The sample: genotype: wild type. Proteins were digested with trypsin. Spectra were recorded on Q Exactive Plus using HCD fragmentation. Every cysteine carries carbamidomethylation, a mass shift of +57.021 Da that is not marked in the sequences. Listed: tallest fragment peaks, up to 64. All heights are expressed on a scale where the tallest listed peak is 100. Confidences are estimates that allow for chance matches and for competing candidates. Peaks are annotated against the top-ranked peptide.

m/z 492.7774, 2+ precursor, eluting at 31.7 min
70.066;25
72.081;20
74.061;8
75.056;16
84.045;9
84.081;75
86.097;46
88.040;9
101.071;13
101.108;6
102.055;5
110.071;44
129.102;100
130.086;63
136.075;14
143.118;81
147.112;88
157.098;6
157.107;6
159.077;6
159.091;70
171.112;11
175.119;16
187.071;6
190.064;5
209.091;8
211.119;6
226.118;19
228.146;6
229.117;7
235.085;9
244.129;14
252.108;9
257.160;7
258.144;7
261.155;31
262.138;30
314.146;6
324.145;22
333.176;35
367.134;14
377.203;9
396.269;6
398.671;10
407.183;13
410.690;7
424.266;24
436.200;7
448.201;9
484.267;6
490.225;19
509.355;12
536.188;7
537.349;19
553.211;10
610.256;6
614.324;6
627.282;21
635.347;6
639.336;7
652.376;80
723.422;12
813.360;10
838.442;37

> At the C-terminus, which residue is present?
K, lysine.

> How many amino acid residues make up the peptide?
Residue count: 9.

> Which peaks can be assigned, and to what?
70.066  P immonium
72.081  V immonium
84.081  K-NH3 immonium
86.097  L/I immonium
88.040  D immonium
101.108  K immonium
129.102  y1-H2O
130.086  y1-NH3
147.112  y1
211.119  b2-NH3
228.146  b2
244.129  y2-H2O
262.138  y2
333.176  y3
396.269  a4
424.266  b4
448.201  y4
484.267  precursor-NH3++
509.355  a5
537.349  b5
635.347  b6-NH3
652.376  b6
723.422  b7
838.442  b8

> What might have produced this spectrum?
{"RAPVIDADK": 0.99}

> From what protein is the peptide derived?
Cytoplasmic dynein 1 heavy chain 1 (Dync1h1, Q9JHU4), residues 119 to 127.

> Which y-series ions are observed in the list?
y1, y2, y3 and y4.